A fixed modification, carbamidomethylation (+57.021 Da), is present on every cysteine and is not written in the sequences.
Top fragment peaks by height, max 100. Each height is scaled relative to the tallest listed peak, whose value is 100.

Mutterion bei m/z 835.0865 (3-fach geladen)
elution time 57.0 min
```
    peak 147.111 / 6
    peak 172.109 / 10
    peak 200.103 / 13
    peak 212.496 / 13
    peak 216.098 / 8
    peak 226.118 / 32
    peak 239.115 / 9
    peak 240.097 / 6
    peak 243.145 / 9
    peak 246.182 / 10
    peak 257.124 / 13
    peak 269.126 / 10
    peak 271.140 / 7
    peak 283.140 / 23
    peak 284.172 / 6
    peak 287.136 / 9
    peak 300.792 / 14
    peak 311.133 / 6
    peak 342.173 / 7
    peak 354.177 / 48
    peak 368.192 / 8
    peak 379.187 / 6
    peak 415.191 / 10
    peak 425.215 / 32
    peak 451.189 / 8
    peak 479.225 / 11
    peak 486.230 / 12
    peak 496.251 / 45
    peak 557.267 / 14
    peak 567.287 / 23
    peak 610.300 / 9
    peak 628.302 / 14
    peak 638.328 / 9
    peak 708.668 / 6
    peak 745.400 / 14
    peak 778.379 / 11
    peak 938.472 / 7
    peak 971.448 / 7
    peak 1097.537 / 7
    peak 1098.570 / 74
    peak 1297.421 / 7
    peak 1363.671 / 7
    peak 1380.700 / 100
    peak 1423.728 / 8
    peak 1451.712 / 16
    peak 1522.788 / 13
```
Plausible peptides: {"ASQQAAAPQQAAPGQPQQGSFVAHK": "near certain"}
Modified residues: none
Elemental formula: C107H167N35O35
Calculated mass: 2502.2364 Da
Precursor mass error: +0.5 ppm
Intensity explained: 76%
Bonds covered: 12 of 24
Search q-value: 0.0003
Measured neutral mass: 2502.238 Da
Peak labels: y_1+ (147.111) | y_2+ (284.172) | y_7+ (745.400) | y_10+ (1098.570) | y_13+ (1380.700) | y_14+ (1451.712) | y_15+ (1522.788) | y_18++ (938.472) | b_3+ (287.136) | b_4+ (415.191) | b_5+ (486.230) | b_6+ (557.267) | b_7+ (628.302) | y_13-NH3+ (1363.671) | b_3-H2O+ (269.126) | b_7-H2O+ (610.300) | internal QA-CO (172.109) | internal QA (200.103) | internal SQ (216.098) | internal PQ (226.118) | internal QQ (257.124) | internal QAA (271.140) | internal PGQ (283.140) | internal PQQ (354.177) | internal AAPQ (368.192) | internal APQQ (425.215) | internal PQQAA (496.251)

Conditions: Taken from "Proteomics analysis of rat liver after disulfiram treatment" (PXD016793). The biological material was derived from Rattus norvegicus. Sample details: strain: Sprague-Dawley; material: liver; treatment: none (standard diet alone); dose: 0 mg/kg body weight; medium: standard diet; time: 12 weeks. The proteins had been digested by trypsin. Which instrument and fragmentation? Q Exactive and HCD.